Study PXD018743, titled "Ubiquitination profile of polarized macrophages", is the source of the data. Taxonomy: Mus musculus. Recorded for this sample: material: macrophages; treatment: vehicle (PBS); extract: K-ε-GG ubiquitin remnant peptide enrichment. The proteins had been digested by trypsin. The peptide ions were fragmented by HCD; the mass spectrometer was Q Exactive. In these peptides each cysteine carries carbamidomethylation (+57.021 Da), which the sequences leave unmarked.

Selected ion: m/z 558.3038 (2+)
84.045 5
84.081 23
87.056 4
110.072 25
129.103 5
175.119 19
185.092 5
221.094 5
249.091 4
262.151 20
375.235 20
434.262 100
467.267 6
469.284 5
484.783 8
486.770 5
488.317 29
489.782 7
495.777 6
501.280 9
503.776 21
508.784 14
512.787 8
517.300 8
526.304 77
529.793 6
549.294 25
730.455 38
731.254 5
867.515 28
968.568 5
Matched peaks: 175.119 [y1+ +R], 262.151 [y2+ +S], 375.235 [y3+ +L], 488.317 [y4+ +L], 730.455 [y5+ +K[+114.0429]], 867.515 [y6+ +H], 434.262 [y6++], 968.568 [y7+ +T], 484.783 [y7++], 249.091 [b2+ +M[+15.9949]T], 185.092 [b2-CH4SO+], 221.094 [a2+], 526.304 [parent-CH4SO++], 549.294 [parent-H2O++], 110.072 [immonium H]
Peptide call: M[+15.9949]THK[+114.0429]LLSR [very strong]
PTMs: oxidation on M1 and a diglycine remnant of ubiquitin on K4; Bonds covered: 7 of 7; Species: Mus musculus